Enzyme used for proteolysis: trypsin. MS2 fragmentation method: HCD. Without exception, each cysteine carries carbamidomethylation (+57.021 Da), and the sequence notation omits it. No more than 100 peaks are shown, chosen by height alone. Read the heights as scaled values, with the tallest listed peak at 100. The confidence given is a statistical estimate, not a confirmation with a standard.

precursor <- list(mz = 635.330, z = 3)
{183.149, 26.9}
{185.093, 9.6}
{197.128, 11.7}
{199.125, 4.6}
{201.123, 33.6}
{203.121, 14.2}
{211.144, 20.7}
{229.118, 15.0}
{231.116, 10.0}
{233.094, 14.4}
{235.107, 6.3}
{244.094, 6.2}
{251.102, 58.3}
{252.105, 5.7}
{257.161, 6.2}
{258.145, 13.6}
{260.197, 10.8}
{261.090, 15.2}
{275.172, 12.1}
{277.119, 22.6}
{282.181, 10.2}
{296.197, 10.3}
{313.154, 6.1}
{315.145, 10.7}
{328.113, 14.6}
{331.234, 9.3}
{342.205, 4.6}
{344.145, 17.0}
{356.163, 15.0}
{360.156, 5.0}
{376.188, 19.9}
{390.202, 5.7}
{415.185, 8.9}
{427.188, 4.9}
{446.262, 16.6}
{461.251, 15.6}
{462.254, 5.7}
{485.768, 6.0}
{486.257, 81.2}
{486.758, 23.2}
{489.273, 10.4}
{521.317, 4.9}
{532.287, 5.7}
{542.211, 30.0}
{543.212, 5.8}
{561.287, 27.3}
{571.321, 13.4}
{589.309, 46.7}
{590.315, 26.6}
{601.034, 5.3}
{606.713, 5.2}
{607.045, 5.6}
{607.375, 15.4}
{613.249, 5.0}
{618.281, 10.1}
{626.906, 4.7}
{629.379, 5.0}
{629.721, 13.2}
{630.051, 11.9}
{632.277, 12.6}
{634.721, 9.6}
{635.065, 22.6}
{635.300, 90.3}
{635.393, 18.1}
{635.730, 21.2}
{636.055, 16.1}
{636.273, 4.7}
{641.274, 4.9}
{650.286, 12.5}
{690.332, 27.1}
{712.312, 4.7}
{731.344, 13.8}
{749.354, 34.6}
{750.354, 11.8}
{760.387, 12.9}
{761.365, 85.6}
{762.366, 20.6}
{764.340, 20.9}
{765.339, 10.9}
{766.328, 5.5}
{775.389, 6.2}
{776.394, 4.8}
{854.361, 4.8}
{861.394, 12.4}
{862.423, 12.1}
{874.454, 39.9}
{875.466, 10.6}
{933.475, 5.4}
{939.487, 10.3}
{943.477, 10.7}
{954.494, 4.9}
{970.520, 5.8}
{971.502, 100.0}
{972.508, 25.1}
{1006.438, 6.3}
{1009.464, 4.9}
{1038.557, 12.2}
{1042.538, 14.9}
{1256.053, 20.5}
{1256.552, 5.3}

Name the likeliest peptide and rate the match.
EMIFEVLAPLAEN(deam)DAIK
Match confidence: near certain, 99%

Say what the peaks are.
* 183.149 = internal PL-CO
* 201.123 = internal EV-CO
* 211.144 = internal PL
* 229.118 = internal EV
* 233.094 = a(2)
* 260.197 = y(2)
* 261.090 = b(2)
* 277.119 = internal FE
* 282.181 = internal LAP
* 331.234 = y(3)
* 342.205 = internal EVL
* 356.163 = b(3)-H2O
* 376.188 = internal FEV
* 390.202 = internal IFE
* 415.185 = internal N(deam)DAI
* 446.262 = y(4)
* 486.257 = y(9)++
* 486.758 = y(9)++ isotope
* 489.273 = internal IFEV
* 561.287 = y(5)
* 632.277 = b(5)-H2O
* 641.274 = internal PLAEN(deam)D
* 650.286 = b(5)
* 690.332 = y(6)
* 731.344 = b(6)-H2O
* 749.354 = b(6)
* 750.354 = b(6) isotope
* 761.365 = y(7)
* 762.366 = y(7) isotope
* 874.454 = y(8)
* 933.475 = b(8)
* 971.502 = y(9)
* 972.508 = y(9) isotope
* 1042.538 = y(10)

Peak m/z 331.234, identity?
m/z 331.234 represents y(3), namely the last 3 residues (AIK), charge 1+.

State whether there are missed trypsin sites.
None.